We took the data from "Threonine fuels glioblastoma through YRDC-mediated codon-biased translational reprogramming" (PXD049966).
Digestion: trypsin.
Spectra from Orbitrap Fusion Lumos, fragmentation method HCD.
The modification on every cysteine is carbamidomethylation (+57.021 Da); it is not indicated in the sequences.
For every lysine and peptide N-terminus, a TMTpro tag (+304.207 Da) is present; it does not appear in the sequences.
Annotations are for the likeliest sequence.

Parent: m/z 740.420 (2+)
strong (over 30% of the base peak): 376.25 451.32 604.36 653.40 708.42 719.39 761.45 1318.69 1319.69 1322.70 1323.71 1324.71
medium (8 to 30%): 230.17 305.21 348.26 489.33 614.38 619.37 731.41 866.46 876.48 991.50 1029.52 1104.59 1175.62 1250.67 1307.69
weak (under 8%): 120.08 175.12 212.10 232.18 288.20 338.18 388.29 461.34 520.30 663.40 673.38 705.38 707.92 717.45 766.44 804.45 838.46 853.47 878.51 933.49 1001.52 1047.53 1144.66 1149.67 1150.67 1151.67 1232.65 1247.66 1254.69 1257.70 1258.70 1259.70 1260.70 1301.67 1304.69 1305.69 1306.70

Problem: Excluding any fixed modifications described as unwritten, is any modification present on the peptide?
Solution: Nope.

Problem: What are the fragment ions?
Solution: {"imm(F)": 120.08, "intact tag": 305.21, "a1+": 348.26, "b1+": 376.25, "y1+": 451.32, "a2+": 461.34, "b2+": 489.33, "b3+": 604.36, "y2+": 614.38, "b4+": 719.39, "parent-H2O++": 731.41, "y3+": 761.45, "a5+": 838.46, "b5+": 866.46, "y4+": 876.48, "y5+": 991.50, "a6+": 1001.52, "b6+": 1029.52, "y6+": 1104.59}

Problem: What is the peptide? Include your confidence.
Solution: ALDDFYK
Conf.: 0.99

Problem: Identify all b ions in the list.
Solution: b1, b2, b3, b4, b5 and b6.

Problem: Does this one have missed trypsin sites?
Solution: No, none.